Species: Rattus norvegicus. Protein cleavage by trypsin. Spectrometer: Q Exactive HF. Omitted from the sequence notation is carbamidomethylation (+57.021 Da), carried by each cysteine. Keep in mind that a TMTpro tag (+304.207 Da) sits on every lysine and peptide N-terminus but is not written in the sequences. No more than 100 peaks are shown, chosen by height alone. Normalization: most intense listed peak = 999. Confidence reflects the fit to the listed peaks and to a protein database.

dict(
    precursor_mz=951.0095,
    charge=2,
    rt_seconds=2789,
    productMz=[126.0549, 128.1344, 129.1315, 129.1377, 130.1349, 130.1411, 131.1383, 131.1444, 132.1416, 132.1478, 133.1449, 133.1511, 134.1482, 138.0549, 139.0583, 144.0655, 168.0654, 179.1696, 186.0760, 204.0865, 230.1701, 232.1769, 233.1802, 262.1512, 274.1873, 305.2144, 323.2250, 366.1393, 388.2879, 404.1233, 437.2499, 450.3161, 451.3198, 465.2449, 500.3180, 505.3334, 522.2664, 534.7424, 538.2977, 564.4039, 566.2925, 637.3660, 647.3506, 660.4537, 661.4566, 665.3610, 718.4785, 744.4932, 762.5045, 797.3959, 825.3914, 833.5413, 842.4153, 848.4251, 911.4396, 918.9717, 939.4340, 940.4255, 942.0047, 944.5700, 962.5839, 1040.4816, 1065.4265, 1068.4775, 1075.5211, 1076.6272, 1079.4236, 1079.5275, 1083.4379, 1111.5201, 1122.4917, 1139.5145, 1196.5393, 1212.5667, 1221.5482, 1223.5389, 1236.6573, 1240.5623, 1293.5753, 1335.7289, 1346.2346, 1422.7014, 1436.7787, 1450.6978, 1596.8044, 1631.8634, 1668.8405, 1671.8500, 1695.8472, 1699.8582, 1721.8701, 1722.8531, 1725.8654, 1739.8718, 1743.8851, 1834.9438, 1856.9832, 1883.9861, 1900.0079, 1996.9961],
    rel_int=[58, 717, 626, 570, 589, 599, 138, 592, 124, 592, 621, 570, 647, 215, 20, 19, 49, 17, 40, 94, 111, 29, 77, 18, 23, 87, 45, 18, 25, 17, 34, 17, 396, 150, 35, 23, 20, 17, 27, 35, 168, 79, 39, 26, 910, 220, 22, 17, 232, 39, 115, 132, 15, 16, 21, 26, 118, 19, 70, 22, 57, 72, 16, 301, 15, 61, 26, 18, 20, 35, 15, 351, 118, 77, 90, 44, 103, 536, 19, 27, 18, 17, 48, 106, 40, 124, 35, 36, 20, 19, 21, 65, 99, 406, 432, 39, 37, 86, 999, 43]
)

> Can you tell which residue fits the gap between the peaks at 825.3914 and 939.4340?
Spacing 114.0426 -> asparagine (N), residue mass 114.0429.

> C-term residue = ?
K = lysine.

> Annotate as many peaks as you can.
128.1344 (tag reporter); 129.1315 (tag reporter); 129.1377 (tag reporter); 130.1349 (tag reporter); 130.1411 (tag reporter); 131.1383 (tag reporter); 131.1444 (tag reporter); 132.1416 (tag reporter); 132.1478 (tag reporter); 133.1449 (tag reporter); 133.1511 (tag reporter); 134.1482 (tag reporter); 305.2144 (cleaved tag); 404.1233 (internal CNE); 437.2499 (a1); 451.3198 (y1); 465.2449 (b1); 538.2977 (a2); 564.4039 (y2); 566.2925 (b2); 637.3660 (a3); 647.3506 (b3-18); 661.4566 (y3); 665.3610 (b3); 744.4932 (y4-18); 762.5045 (y4); 797.3959 (a4); 825.3914 (b4); 833.5413 (y5); 911.4396 (a5); 939.4340 (b5); 942.0047 (precursor-18^2+); 944.5700 (y6-18); 962.5839 (y6); 1040.4816 (a6); 1068.4775 (b6); 1076.6272 (y7); 1111.5201 (a7); 1122.4917 (b7-17); 1139.5145 (b7); 1212.5667 (a8); 1223.5389 (b8-17); 1236.6573 (y8); 1240.5623 (b8); 1335.7289 (y9); 1422.7014 (a10); 1436.7787 (y10); 1450.6978 (b10)

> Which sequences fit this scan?
CTVCNEATPIK
Reliability: 99%

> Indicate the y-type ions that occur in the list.
y1, y2, y3, y4, y5, y6, y7, y8, y9 and y10.

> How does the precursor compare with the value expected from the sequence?
Compared with the calculated m/z (951.0095), the error amounts to +0.1 ppm.

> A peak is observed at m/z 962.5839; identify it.
The peak at m/z 962.5839 is y6: the last 6 residues (EATPIK), charge 1+.